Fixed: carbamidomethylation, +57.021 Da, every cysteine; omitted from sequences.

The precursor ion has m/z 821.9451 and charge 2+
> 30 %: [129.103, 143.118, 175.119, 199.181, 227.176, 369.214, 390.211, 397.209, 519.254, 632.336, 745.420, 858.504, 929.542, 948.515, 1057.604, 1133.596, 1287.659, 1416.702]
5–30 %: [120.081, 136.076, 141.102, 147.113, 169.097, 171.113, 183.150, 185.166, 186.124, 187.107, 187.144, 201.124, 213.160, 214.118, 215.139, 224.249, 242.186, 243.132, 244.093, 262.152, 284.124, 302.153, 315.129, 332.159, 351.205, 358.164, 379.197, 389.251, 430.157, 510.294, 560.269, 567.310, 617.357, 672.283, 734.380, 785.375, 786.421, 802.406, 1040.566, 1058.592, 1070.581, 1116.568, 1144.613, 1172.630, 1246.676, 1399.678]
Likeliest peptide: ILEDDQALLLEQSR
Est. probability: 90%
Alternative assignments: n/a
Chemical formula: C70H119N19O26
Mass error: +11.1 ppm
Matched intensity: 46%
Explained peaks: y1 (175.12); a2 (199.18); b2 (227.18); int. DQ (244.09); y2 (262.15); int. DQA (315.13); int. LED (358.16); y3 (390.21); int. DDQA (430.16); y4 (519.25); y5 (632.34); y6 (745.42); b7 (785.38); y7 (858.50); y8 (929.54); y9 (1057.60); y10 (1172.63); y11 (1287.66); y12-NH3 (1399.68); y12 (1416.70)

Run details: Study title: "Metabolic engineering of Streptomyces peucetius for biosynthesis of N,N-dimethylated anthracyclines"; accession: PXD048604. The specimen is from Streptomyces peucetius subsp. caesius. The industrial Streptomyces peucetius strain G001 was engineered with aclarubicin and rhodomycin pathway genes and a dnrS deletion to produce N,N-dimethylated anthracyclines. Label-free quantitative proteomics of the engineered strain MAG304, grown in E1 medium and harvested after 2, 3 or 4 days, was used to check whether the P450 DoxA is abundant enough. The peptides come from proteins digested with trypsin. Fragmentation was carried out by HCD, with Q Exactive HF as the instrument.